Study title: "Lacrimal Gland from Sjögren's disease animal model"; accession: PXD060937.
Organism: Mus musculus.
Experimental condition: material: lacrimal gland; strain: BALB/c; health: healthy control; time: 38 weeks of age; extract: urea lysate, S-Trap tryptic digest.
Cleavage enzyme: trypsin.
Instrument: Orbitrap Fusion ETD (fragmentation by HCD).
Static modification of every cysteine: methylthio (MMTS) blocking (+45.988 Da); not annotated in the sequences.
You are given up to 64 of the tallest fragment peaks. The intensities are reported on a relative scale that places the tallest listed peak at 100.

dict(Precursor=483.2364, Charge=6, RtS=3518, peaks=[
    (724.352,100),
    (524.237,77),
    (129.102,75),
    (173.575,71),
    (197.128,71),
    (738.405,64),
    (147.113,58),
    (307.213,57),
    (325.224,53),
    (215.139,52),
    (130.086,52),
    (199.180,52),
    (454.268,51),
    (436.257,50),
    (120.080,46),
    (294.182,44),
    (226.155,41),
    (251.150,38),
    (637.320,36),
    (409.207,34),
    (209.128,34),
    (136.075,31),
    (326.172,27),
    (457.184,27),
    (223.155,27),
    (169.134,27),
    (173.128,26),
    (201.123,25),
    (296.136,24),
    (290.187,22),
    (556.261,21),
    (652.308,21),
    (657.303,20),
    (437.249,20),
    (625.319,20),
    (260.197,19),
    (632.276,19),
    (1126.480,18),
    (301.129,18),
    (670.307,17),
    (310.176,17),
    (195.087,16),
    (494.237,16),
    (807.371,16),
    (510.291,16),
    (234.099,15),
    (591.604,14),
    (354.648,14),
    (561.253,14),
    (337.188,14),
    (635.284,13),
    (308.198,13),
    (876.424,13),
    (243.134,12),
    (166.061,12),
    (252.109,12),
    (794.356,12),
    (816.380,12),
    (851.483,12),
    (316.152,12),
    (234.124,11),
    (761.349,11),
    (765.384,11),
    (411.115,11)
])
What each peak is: {"imm(F)": 120.08, "y_1-H2O": 129.10, "y_1-NH3": 130.09, "imm(Y)": 136.08, "y_1": 147.11, "b_2-NH3": 209.13, "b_2": 226.16, "y_2": 260.20, "internal GTH": 296.14, "b_3-H2O": 307.21, "b_3-NH3": 308.20, "b_3": 325.22, "internal PVE": 326.17, "internal NFC": 411.12, "b_4-H2O": 436.26, "b_4": 454.27, "internal HGFD": 457.18, "internal HLQD": 494.24, "y_4": 556.26, "y_10^2": 632.28, "y_5": 670.31, "y_6": 807.37, "y_9": 1126.48}
Proposed peptide: KPVELGTHLQDYHIHGFDHNFCLK - 90%
PTMs: only the fixed ones | Monoisotopic mass: 2893.3792 Da | Mass error: -1.5 ppm | Matched intensity: 41% | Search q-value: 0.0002 | Organism: Mus musculus | Residues the ladder does not order: K1-P2, L5-I14, G16-D18, F21-C22
Another precursor seems to contribute: ELSLDDFK [z=2] - b_2 243.13, y_2 294.18, y_3 409.21, y_4 524.24, y_5 637.32, y_6 724.35